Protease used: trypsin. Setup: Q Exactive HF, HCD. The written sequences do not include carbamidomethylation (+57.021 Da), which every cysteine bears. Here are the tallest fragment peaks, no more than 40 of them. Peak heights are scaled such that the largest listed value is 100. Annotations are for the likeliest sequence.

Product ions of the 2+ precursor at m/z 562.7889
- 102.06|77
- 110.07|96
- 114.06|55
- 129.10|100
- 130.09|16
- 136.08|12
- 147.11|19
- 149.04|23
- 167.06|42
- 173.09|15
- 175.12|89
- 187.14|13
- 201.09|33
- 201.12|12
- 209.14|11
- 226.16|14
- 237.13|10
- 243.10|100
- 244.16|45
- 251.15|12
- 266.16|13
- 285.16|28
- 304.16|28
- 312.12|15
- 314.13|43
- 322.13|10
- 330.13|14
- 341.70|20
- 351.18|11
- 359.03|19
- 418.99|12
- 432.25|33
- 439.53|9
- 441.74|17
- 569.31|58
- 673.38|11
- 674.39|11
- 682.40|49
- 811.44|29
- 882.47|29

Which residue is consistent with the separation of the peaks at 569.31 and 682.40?
They sit 113.09 apart, and that matches leucine or isoleucine (L/I) (residue mass 113.08).

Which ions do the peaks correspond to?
{"102.06": "E immonium", "110.07": "H immonium", "114.06": "b(1)", "173.09": "internal-EA-CO", "175.12": "y(1)", "201.09": "internal-EA", "243.10": "b(2)", "251.15": "internal-LH", "266.16": "internal-HK", "285.16": "y(4)++", "304.16": "y(2)", "312.12": "internal-EAE-H2O", "314.13": "b(3)", "330.13": "internal-EAE", "341.70": "y(5)++", "432.25": "y(3)", "441.74": "y(7)++", "569.31": "y(4)", "682.40": "y(5)", "811.44": "y(6)", "882.47": "y(7)"}

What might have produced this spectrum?
[Acetyl]-AEAELHKER
Match probability: 0.99
Alternatives: none

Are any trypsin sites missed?
After K7; 1 in total.

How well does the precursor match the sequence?
Taking 562.7884 as the calculated m/z, the error equals +0.9 ppm.

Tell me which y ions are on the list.
y1, y2, y3, y4, y5, y6 and y7.

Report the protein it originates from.
PALM2-AKAP2 fusion protein (Pakap, O54931), residues 2 to 10.